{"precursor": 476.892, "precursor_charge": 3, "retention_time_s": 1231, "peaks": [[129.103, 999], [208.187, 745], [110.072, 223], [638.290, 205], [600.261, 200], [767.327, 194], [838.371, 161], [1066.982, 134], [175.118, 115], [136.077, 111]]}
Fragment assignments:
mz,ion
110.072,imm H
638.290,y6
600.261,y11++
767.327,y7
838.371,y8
175.118,y1
136.077,imm Y
Peptide call: TKHSHAEGGYGER
Reliability: probable, 90%
Formula: C59H89N21O21
Calculated mass: 1427.6542 Da
Matched intensity: 39%
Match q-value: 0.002
Protein match: Galactokinase (RAM_12285, A0A9R0NUN5)
Location: 226-238
Organism: Amycolatopsis mediterranei
Neutral mass: 1427.654 Da
Order not shown by the fragments: T1-K2, H3-H5, G8-E12

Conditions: The origin of the sample is Amycolatopsis mediterranei S699. enzyme=trypsin. Instrument of acquisition: Q Exactive.